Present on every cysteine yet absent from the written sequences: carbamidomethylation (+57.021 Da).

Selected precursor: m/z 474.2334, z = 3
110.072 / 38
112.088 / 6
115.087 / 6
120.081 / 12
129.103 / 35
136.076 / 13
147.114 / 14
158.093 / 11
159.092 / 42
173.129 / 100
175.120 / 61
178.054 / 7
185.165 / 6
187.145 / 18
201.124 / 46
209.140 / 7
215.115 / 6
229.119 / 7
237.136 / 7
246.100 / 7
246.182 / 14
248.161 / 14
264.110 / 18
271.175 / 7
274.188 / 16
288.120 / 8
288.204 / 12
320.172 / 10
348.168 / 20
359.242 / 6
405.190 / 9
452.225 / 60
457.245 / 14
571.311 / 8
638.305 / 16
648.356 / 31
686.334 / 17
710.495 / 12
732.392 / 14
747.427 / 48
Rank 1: KVEVDDPWGYGR
ID confidence: 0.90
Modified residues: none; Calculated monoisotopic mass: 1419.6783 Da; Intensity explained: 30%; Protein: Cytochrome c oxidase subunit 1 (ctaD4, A0ABY3Z9I6); Taxon: Streptomyces rimosus; Order not fixed by the main ion series: K1-D5, G9-G11
Peak labels: 175.120 y1, 452.225 y4, 638.305 y5, 571.311 b5, 686.334 b6, 158.093 y1-NH3, 215.115 y2-NH3, 112.088 imm(R-NH3), 136.076 imm(Y), 159.092 imm(W)

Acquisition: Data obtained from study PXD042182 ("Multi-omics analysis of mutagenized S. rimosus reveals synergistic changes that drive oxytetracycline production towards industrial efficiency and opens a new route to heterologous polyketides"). Sampled organism(s): Streptomyces rimosus subsp. rimosus. Conditions of this sample: material: cells. Protease: trypsin. The experiment used Q Exactive HF as its mass spectrometer. Fragment peaks have been charge-reduced to 1+ wherever their charge could be determined.